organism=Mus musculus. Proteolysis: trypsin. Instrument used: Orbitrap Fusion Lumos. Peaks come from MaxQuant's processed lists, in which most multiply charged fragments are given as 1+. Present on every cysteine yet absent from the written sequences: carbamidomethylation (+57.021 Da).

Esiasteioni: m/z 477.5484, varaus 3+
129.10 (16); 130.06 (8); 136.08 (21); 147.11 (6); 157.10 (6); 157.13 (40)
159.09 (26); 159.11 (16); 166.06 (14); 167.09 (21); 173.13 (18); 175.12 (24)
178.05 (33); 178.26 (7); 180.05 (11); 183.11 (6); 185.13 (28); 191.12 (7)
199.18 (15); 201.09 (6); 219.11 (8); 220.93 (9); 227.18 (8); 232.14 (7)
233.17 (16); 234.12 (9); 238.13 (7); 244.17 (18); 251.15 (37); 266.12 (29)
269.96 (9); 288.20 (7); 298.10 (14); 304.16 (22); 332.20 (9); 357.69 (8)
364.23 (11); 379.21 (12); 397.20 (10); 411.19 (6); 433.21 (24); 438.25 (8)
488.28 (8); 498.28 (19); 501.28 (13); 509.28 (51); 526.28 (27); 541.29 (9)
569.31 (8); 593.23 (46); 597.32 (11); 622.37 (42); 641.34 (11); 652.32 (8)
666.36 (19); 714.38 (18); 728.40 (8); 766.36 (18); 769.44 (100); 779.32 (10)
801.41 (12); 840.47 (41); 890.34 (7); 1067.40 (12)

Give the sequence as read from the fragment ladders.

Neutral mass 1429.623 Da (precursor m/z 477.5484, 3+).

The y ions, taken from the C-terminus, build up from water plus a proton (19.018):
y1 175.12: +156.10 = R
y2 304.16: +129.04 = E
y3 433.21: +129.05 = E
y4 593.23: +160.02 = C(+57.02)
y5 779.32: +186.09 = W
y7 1067.40: +288.08 = a gap that may be C(+57.02) + Q (this step gives no order)
Difference between MH+ and the last y ion: 363.23 = unidentified residues

b series read N-terminus first; origin at a proton (1.007):
b2 227.18: +226.17 = a mass that would fit L/I + L/I
b3 364.23: +137.05 = H
b5 652.32: +288.09 = a gap that may be C(+57.02) + Q (this step gives no order)

The steps fix [226.17]H[288.09]WCEER, where a mass stands for residues that they leave open.

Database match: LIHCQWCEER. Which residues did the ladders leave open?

226.17 Da is LI, whose residues add up to 226.168.
288.09 Da is C[Carbamidomethyl]Q, whose residues add up to 288.089.
Whole peptide: calculated 1429.623 Da, measured 1429.623.

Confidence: secure, 99%
Annotation: 159.09 imm(W), 175.12 y1, 199.18 a2, 227.18 b2, 304.16 y2, 364.23 b3, 433.21 y3, 593.23 y4, 652.32 b5, 779.32 y5, 890.34 y6-NH3, 1067.40 y7